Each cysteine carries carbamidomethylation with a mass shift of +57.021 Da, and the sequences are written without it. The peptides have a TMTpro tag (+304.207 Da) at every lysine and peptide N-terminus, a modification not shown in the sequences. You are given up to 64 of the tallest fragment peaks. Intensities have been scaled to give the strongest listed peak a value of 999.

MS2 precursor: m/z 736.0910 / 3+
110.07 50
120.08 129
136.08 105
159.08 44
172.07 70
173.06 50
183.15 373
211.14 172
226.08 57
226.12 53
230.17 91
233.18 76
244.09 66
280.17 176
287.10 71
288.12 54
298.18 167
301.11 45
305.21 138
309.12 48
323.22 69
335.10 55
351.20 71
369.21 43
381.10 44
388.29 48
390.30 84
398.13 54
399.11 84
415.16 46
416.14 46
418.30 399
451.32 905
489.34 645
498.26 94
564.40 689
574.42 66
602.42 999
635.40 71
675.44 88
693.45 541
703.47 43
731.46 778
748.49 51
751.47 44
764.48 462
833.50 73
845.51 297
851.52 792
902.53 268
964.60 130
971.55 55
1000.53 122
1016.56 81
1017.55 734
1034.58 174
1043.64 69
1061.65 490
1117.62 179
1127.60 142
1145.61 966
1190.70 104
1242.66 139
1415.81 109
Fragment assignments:
mz,ion
602.42,b3
1145.61,b8
451.32,y1
851.52,y5
731.46,b4
1017.55,b7
564.40,y2
489.34,b2
693.45,y3
1061.65,y7
764.48,y4
418.30,b1
183.15,PL-CO internal
845.51,b5
902.53,b6
1117.62,a8
280.17,PLS-H2O internal
211.14,PL internal
298.18,PLS internal
1127.60,b8-H2O
1242.66,b9
305.21,tag ion
964.60,y6
1000.53,b7-NH3
498.26,PLSAE internal
675.44,y3-H2O
390.30,a1
833.50,y5-H2O
287.10,NGD internal
172.07,NG internal
1043.64,y7-H2O
244.09,EN internal
574.42,a3
226.08,EN-H2O internal
288.12,SAE internal
226.12,QP internal
173.06,GD internal
415.16,NGDQ internal
416.14,ENGD internal
301.11,ENG internal
159.08,SA internal
703.47,a4
369.21,PLSA internal
Candidate: IAIENGDQPLSAELK
ID confidence: near certain, 99%
Modified residues: only the fixed ones | Chemical formula: C85[13C]14H166N20[15N]4O31 | Error: +0.4 ppm | Backbone bonds with an ion: 14 of 14 | Observed mass: 2205.251 Da | Stretches of unproven order: none

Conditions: The sample derives from Rattus norvegicus. Sample details: material: hippocampus; time: aged (70 weeks old at start); tmt mix: ethanol gavage and water gavage rats; fraction: 23. For digestion, trypsin was used. The instrument was Q Exactive HF.